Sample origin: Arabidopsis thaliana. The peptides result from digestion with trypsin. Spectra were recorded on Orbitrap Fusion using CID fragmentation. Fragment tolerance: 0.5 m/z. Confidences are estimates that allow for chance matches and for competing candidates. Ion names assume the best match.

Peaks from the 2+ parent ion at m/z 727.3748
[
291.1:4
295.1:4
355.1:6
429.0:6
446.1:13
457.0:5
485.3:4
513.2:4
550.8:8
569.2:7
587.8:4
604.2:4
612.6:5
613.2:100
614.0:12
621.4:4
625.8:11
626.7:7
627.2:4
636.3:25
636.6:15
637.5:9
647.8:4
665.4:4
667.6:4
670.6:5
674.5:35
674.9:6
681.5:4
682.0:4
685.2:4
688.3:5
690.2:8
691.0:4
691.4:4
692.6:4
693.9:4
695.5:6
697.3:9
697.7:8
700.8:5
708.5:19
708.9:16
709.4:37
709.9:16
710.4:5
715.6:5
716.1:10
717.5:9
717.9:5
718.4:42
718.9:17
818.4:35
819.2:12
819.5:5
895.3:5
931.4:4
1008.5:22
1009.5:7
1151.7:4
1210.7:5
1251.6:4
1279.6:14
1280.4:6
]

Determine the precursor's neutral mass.
1452.735 Da, obtained as 2 × (m/z − 1.00728).

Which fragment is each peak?
mz,ion
636.3,y5
1008.5,y9
1210.7,y11 +SD
446.1,b4
818.4,b8
931.4,b9 +L
1279.6,b12 +YGK
429.0,b4-NH3
685.2,b7-H2O
1251.6,a12
718.4,prec-H2O²⁺
1009.5,y9 iso1

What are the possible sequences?
SRSDLGSDLYGKR
Confidence: 99%
Not ruled out: none found

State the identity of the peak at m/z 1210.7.
That's y11 at m/z 1210.7, in other words the last 11 residues (SDLGSDLYGKR), charge 1+.